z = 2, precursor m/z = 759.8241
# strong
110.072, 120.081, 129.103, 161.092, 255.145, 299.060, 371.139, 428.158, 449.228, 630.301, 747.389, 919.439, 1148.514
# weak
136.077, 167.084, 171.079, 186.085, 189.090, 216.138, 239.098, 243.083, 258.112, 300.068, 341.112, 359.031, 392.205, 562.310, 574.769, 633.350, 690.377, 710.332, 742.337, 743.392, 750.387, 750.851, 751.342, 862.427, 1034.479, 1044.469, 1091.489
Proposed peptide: (-17.03)-QMQGGDGDGGALGHHV
Certainty: very high
Molecular formula: C61H91N21O23S
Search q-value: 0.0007
From protein: Septin-2 (SEPTIN2, Q15019)
Position in protein: 346-361
Matched peaks: 110.072: H immonium | 243.083: b2 | 255.145: y2 | 371.139: b3 | 392.205: y3 | 428.158: b4 | 449.228: y4 | 562.310: y5 | 633.350: y6 | 690.377: y7 | 747.389: y8 | 862.427: y9 | 919.439: y10 | 1034.479: y11 | 1091.489: y12 | 1148.514: y13

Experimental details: Source species: Homo sapiens. Healthy donors gave serum before a meal and 3, 5, 7 and 9 h after a meal to follow how microbiota-derived (non-human) peptides in the bloodstream change over time after food intake. Serum peptidomes were searched against a combined human and human-microbiota protein database. Recorded for this sample: material: blood serum; clinical group: healthy; extract: endogenous peptides (below 10 kDa ultrafiltrate, C18 desalted). The spectra come from peptides that were not subjected to protease digestion. Source instrument: Q Exactive HF.